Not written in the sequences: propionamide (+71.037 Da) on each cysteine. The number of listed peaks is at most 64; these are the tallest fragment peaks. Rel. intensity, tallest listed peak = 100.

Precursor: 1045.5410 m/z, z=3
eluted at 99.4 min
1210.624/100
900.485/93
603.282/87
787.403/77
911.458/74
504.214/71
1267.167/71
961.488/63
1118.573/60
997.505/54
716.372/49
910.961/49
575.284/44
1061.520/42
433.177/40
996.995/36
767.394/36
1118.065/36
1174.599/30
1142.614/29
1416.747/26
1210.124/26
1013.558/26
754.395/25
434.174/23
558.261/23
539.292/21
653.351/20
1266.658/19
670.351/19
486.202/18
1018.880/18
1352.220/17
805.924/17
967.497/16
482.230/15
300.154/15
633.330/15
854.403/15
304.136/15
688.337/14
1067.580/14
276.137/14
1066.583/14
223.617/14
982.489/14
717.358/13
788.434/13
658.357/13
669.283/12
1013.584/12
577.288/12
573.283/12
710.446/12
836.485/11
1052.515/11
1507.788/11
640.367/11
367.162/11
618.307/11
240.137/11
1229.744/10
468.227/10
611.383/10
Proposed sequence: M[Oxidation]GVEAVIALLEATPDTPACVVSLNGNHAVR (firm, 99%)
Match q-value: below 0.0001
Organism: Homo sapiens
Precursor neutral mass: 3133.601 Da
Order taken from the database: M1-V3, P14-T16, P17-A18, C19-V20, S22-L23, G25-R30
Peak annotations:
276.137  a(3)
300.154  int. VEA
304.136  b(3)
433.177  b(4)
486.202  b(5)-H2O
504.214  b(5)
575.284  a(6)
603.282  b(6)
653.351  y(6)
670.351  y(12)^2+
716.372  b(7)
754.395  y(14)^2+
767.394  y(7)
787.403  b(8)
836.485  b(9)-CH4SO
900.485  b(9)
910.961  y(17)^2+
911.458  y(17)^2+ M+1
961.488  y(18)^2+
967.497  y(9)
996.995  y(19)^2+
997.505  y(19)^2+ M+1
1013.558  b(10)
1052.515  y(20)-H2O^2+
1061.520  y(20)^2+
1066.583  y(10)
1067.580  y(10) M+1
1118.065  y(21)^2+
1118.573  y(21)^2+ M+1
1142.614  b(11)
1174.599  y(22)^2+
1210.124  y(23)^2+
1266.658  y(24)^2+
1507.788  y(14)

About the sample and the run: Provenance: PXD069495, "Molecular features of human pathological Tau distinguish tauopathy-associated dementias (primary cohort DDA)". This sample is of Homo sapiens origin. The sample: material: cerebral cortex; clinical group: chronic traumatic encephalopathy; extract: sarkosyl-insoluble fraction. Proteins were proteolysed with trypsin. Run on timsTOF Pro.